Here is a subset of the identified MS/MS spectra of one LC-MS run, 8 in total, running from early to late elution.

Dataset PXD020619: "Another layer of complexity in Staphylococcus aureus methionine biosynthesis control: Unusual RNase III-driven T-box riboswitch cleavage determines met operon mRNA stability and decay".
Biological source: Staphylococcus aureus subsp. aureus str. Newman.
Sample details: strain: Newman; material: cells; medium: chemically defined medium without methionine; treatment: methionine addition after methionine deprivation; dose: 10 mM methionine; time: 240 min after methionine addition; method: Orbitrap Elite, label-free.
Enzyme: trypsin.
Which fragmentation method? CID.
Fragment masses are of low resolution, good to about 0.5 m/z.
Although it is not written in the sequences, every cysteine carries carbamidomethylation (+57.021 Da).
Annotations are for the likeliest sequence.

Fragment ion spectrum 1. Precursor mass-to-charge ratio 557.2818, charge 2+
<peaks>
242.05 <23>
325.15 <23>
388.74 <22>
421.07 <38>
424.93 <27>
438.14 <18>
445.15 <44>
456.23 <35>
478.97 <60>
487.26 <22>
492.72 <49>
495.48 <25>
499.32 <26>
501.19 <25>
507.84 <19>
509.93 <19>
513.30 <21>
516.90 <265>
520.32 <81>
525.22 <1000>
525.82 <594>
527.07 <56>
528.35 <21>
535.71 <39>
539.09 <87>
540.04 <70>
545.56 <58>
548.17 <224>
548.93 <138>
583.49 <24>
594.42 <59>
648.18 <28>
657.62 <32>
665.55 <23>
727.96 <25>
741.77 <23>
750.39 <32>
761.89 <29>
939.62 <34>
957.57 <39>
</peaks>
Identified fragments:
  520.32 y4
  957.57 y8
  594.42 b5
  548.17 p-H2O++
Proposed peptide: RGNHEVM(+15.99)VR (very strong)
Mods: oxidation on M7
Precursor error: -1.7 ppm
Backbone bonds with an ion: 2 of 8
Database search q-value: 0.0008
Protein's organism: Staphylococcus aureus

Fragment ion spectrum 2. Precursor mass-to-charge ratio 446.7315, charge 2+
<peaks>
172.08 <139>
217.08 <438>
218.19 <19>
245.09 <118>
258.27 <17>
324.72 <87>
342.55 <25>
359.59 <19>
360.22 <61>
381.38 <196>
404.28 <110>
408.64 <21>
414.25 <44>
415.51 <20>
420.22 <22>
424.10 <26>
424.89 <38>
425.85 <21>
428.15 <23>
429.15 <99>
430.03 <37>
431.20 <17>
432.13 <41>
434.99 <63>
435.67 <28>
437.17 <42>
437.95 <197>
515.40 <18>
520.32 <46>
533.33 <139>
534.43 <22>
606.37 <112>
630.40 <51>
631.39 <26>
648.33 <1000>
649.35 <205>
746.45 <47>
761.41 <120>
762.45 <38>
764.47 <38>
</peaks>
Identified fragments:
  404.28 y3
  533.33 y4
  648.33 y5
  324.72 y5++
  761.41 y6
  381.38 y6++
  245.09 b2
  360.22 b3
  746.45 b6
  515.40 y4-H2O
  630.40 y5-H2O
  217.08 a2
  437.95 p-H2O++
  534.43 y4 isotope
  649.35 y5 isotope
  762.45 y6 isotope
Proposed peptide: MIDETRK (very strong)
Mods: none
Precursor error: +0.1 ppm
Backbone bonds with an ion: 5 of 6
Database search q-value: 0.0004
Protein's organism: Staphylococcus aureus

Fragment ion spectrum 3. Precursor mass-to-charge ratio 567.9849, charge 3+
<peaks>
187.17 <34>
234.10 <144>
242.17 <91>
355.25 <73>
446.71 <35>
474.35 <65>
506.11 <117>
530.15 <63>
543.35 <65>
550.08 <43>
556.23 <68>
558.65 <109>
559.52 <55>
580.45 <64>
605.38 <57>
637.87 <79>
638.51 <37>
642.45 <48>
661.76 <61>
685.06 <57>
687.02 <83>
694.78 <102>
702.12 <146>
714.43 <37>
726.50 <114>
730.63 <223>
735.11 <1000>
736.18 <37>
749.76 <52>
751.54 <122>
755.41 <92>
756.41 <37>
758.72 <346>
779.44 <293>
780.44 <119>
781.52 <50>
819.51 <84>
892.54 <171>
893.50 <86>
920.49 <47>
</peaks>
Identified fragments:
  234.10 y2
  819.51 y7
  474.35 y8++
  580.45 y10++
  637.87 y11++
  702.12 y12++
  758.72 y13++
  506.11 y13+++
  187.17 b2
  543.35 b5
  642.45 b6
  755.41 b7
  735.11 b13++
  756.41 b7 isotope
Proposed peptide: SVIKDVLKNENIDSK (very strong)
Mods: none
Precursor error: +1.2 ppm
Backbone bonds with an ion: 8 of 14
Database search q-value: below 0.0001
Protein's organism: Staphylococcus aureus

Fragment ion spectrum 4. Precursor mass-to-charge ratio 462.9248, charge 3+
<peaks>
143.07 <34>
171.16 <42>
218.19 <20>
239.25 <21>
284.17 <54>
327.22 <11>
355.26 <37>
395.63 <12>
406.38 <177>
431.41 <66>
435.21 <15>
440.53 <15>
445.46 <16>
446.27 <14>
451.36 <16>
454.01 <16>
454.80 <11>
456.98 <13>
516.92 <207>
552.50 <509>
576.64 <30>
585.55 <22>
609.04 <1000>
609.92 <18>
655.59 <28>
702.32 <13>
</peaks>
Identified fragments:
  516.92 y9++
  552.50 y10++
  609.04 y11++
  406.38 y11+++
  171.16 b2
  284.17 b3
  355.26 b4
  585.55 b11++
  143.07 a2
Proposed peptide: GLLAIESVRDDAK (strong)
Mods: none
Precursor error: +0.8 ppm
Backbone bonds with an ion: 4 of 12
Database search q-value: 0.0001
Protein's organism: Staphylococcus aureus

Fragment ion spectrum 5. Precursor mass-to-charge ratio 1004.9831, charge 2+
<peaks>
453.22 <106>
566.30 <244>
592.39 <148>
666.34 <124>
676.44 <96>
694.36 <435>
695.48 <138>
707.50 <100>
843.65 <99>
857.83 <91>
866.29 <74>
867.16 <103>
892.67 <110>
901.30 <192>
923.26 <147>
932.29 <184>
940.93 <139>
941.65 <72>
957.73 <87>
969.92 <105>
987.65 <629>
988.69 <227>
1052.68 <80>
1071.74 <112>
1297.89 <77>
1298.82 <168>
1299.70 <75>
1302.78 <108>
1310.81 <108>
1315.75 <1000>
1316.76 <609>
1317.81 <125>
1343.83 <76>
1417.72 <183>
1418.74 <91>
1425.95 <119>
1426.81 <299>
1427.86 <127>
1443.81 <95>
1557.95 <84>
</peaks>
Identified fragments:
  592.39 y5
  707.50 y6
  957.73 y8
  1071.74 y9
  1315.75 y11
  1443.81 y12
  843.65 y14++
  901.30 y15++
  453.22 b4
  566.30 b5
  694.36 b6
  1052.68 b9
  1302.78 b11
  1417.72 b12
  866.29 b15++
  1297.89 y11-H2O
  1426.81 y12-NH3
  676.44 b6-H2O
  666.34 a6
  695.48 b6 isotope
  1316.76 y11 isotope
  1418.74 b12 isotope
  1427.86 y12-NH3 isotope
Proposed peptide: AHDEIQPFNHLDLNSMK (very strong)
Mods: none
Precursor error: +2.2 ppm
Backbone bonds with an ion: 10 of 16
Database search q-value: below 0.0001

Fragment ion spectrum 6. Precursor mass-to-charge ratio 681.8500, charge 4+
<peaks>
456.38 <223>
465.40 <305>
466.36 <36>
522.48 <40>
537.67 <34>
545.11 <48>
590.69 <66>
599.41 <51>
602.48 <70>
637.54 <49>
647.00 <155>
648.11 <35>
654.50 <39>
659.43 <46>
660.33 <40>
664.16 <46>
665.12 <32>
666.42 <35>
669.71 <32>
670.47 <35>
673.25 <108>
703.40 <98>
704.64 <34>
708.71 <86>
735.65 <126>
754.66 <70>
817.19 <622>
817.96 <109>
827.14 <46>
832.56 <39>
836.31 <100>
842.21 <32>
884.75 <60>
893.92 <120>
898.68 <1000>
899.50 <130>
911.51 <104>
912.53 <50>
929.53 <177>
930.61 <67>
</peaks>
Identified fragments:
  602.48 y6
  703.40 y7
  832.56 y8
  929.53 y9
  465.40 y9++
  836.31 b8
  735.65 b13++
  817.19 b14++
  898.68 b15++
  708.71 b18+++
  911.51 y9-H2O
  930.61 y9 isotope
Proposed peptide: VKEAISAHLDELYYYPETGSPTLK (strong)
Mods: none
Precursor error: +0.5 ppm
Backbone bonds with an ion: 7 of 23
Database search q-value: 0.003
Protein's organism: Staphylococcus aureus

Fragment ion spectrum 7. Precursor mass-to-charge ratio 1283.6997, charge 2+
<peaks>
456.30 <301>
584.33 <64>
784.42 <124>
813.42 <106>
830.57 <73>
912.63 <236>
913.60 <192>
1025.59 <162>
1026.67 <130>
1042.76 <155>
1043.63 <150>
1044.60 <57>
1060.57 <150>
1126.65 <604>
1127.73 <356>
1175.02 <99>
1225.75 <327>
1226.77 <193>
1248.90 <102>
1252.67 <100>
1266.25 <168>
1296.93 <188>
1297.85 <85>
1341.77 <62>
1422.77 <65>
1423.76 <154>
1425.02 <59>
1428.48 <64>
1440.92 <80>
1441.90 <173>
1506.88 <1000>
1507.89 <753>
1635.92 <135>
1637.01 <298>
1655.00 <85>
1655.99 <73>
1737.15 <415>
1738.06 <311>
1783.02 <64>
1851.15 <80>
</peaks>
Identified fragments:
  456.30 y4
  784.42 y7
  912.63 y8
  1025.59 y9
  1126.65 y10
  1225.75 y11
  1296.93 y12
  1506.88 y14
  1635.92 y15
  1737.15 y16
  830.57 b7
  1060.57 b9
  1341.77 b12
  1440.92 b13
  1655.00 b15
  1783.02 b16
  813.42 b7-NH3
  1252.67 b11-H2O
  1422.77 b13-H2O
  1423.76 b13-NH3
  1637.01 b15-H2O
  1026.67 y9 isotope
  1127.73 y10 isotope
  1226.77 y11 isotope
  1297.85 y12 isotope
  1507.89 y14 isotope
  1655.99 b15 isotope
  1738.06 y16 isotope
Proposed peptide: FVELNNITEPLAVTIQTNLPPSR (strong)
Mods: none
Precursor error: +1.8 ppm
Backbone bonds with an ion: 10 of 22
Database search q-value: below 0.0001
Protein's organism: Staphylococcus aureus

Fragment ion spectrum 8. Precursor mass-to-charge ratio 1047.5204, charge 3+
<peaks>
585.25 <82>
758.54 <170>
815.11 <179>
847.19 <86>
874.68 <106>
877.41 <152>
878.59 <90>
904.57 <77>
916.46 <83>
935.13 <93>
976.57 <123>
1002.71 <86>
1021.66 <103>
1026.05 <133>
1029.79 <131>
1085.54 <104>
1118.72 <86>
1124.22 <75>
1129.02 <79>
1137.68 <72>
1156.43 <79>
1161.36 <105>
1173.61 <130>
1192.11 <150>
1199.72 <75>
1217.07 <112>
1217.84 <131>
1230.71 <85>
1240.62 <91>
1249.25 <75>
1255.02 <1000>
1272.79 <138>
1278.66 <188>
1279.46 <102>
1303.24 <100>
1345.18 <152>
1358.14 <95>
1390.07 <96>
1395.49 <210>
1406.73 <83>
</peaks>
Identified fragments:
  758.54 y6
  1173.61 y10
  1272.79 y11
  815.11 y14++
  1002.71 y17++
  1345.18 y23++
  1137.68 b10
  935.13 b16++
  1192.11 b21++
  1156.43 y10-NH3
Proposed peptide: (-17.03)-QIKVEEGQEIFVEKLDVNEGDTFTFDK (strong)
Mods: cyclisation to pyroglutamate on the N-terminus
Precursor error: +5.0 ppm
Backbone bonds with an ion: 6 of 26
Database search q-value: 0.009
Protein's organism: Staphylococcus aureus